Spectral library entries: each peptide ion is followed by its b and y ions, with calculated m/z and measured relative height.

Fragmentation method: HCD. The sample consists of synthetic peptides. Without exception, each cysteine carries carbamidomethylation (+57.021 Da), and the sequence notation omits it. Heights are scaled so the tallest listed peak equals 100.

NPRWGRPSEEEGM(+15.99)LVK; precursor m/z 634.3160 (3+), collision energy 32
147.113;83%[y1] 246.181;19%[y2] 368.204;5%[b3]
384.207;21%[b6^2] 540.770;6%[b9^2] 605.292;20%[b10^2]
669.813;19%[b11^2] 674.332;4%[y12^2] 698.324;91%[b12^2]
767.372;12%[y13^2] 771.841;100%[b13^2] 828.383;52%[b14^2]
877.918;25%[b15^2] 1134.535;4%[y10]

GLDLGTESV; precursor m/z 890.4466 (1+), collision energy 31
118.086;4%[y1] 171.113;21%[b2] 205.118;15%[y2]
286.140;100%[b3] 334.161;5%[y3] 399.224;5%[b4]
435.209;6%[y4] 456.245;6%[b5] 492.230;5%[y5]
557.293;10%[b6] 605.314;8%[y6] 686.336;8%[b7]

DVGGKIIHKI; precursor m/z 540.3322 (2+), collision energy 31
132.102;6%[y1] 215.103;32%[b2] 260.197;61%[y2]
272.124;7%[b3] 329.146;6%[b4] 342.208;1%[b7^2]
376.263;3%[y6^2] 397.256;38%[y3] 404.774;7%[y7^2]
410.737;5%[b8^2] 433.285;70%[y8^2] 457.241;7%[b5]
474.785;100%[b9^2] 482.819;39%[y9^2] 510.340;15%[y4]
570.325;20%[b6] 623.424;16%[y5] 683.409;19%[b7]
751.519;5%[y6] 808.540;10%[y7] 820.468;44%[b8]
865.562;76%[y8] 948.562;1%[b9]

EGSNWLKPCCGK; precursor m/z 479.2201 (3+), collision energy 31
147.113;12%[y1] 187.071;8%[b2] 204.134;2%[y2]
311.128;20%[y5^2] 364.165;12%[y3] 375.175;25%[y6^2]
431.717;12%[y7^2] 524.196;9%[y4] 524.757;20%[y8^2]
581.778;5%[y9^2] 621.248;100%[y5] 625.294;7%[y10^2]
653.805;7%[y11^2] 749.343;16%[y6] 862.427;7%[y7]
1072.488;1%[b9]

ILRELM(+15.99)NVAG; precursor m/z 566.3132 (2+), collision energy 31
147.076;23%[y2] 227.175;10%[b2] 246.145;2%[y3]
313.205;1%[b5^2] 383.277;10%[b3] 386.723;32%[b6^2]
443.744;65%[b7^2] 493.279;31%[b8^2] 512.319;6%[b4]
528.797;1%[b9^2] 625.403;15%[b5] 749.350;4%[y7]
772.439;50%[b6] 886.482;100%[b7] 905.451;6%[y8]
985.550;23%[b8]

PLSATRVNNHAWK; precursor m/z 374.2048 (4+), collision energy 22
147.113;16%[y1] 211.144;12%[b2] 271.148;10%[y4^2]
333.192;20%[y2] 342.186;3%[y8^3] 364.197;12%[b10^3]
387.876;4%[b11^3] 404.229;21%[y3] 420.240;6%[b8^2]
428.558;100%[y11^3] 434.725;4%[y7^2] 449.902;5%[b12^3]
466.253;43%[y12^3] 470.261;3%[b5] 477.262;12%[b9^2]
512.775;6%[y8^2] 541.288;4%[y4] 545.791;32%[b10^2]
563.299;13%[y9^2] 581.310;7%[b11^2] 598.818;28%[y10^2]
642.334;65%[y11^2]

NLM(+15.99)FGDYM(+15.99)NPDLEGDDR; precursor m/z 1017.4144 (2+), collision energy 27
228.134;24%[b2] 290.146;15%[y2] 375.170;40%[b3]
462.194;47%[y4] 591.237;33%[y5] 704.321;21%[y6]
903.851;41%[y15^2] 916.401;100%[y8] 1030.444;43%[y9]
1118.428;14%[b9] 1177.479;18%[y10] 1340.542;28%[y11]
1512.591;60%[y13] 1659.659;66%[y14]

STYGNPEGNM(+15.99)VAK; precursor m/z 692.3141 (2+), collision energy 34
147.113;9%[y1] 189.087;11%[b2] 218.150;8%[y2]
317.218;5%[y3] 352.150;2%[b3] 409.172;9%[b4]
431.210;26%[y8^2] 464.254;4%[y4] 523.215;4%[b5]
578.297;3%[y5] 598.274;2%[y11^2] 635.318;21%[y6]
764.361;8%[y7] 861.413;100%[y8] 975.456;9%[y9]
1032.478;22%[y10] 1195.541;4%[y11]

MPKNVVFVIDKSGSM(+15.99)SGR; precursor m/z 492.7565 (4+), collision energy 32
175.119;8%[y1] 229.101;1%[b2] 232.140;2%[y2]
277.124;1%[y5^2] 285.657;4%[b5^2] 319.172;6%[y3]
335.191;7%[b6^2] 349.150;1%[y7^2] 351.838;2%[y10^3]
384.861;1%[y11^3] 408.725;4%[b7^2] 413.198;35%[y8^2]
424.578;1%[b11^3] 458.260;1%[b8^2] 466.208;3%[y4]
470.711;54%[y9^2] 527.253;100%[y10^2] 570.307;67%[b5]
572.315;5%[b10^2] 576.788;49%[y11^2] 580.642;2%[y16^3]
610.261;11%[y6] 612.993;8%[y17^3] 636.363;19%[b11^2]
650.322;58%[y12^2] 669.375;25%[b6] 697.293;47%[y7]
699.856;4%[y13^2] 749.390;2%[y14^2] 806.412;4%[y15^2]
816.444;16%[b7] 825.388;9%[y8] 915.512;3%[b8]
940.415;15%[y9] 1053.499;7%[y10]

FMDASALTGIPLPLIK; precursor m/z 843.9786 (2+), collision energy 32
147.113;13%[y1] 260.197;15%[y2] 279.116;8%[b2]
394.143;27%[b3] 470.334;89%[y4] 623.249;9%[b6]
680.471;100%[y6] 793.555;10%[y7] 850.576;35%[y8]
951.624;65%[y9] 1064.708;28%[y10] 1135.745;23%[y11]
1222.777;19%[y12]

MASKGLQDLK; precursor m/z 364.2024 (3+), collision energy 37
147.113;100%[y1] 203.085;6%[b2] 238.120;4%[b5^2]
260.197;95%[y2] 290.117;1%[b3] 375.224;23%[y3]
401.245;4%[y7^2] 444.761;2%[y8^2] 475.233;1%[b5]
503.282;12%[y4] 616.366;8%[y5] 673.388;55%[y6]
801.483;7%[y7] 888.515;2%[y8]

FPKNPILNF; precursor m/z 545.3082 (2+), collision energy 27
166.086;39%[y1] 245.128;5%[b2] 280.129;68%[y2]
292.663;7%[b5^2] 349.205;11%[b6^2] 373.223;5%[b3]
393.213;16%[y3] 405.747;11%[b7^2] 462.769;18%[b8^2]
471.774;32%[y8^2] 487.266;12%[b4] 584.319;7%[b5]
603.350;6%[y5] 697.403;53%[b6] 717.393;3%[y6]
810.487;100%[b7] 845.488;12%[y7] 924.530;19%[b8]
942.541;12%[y8]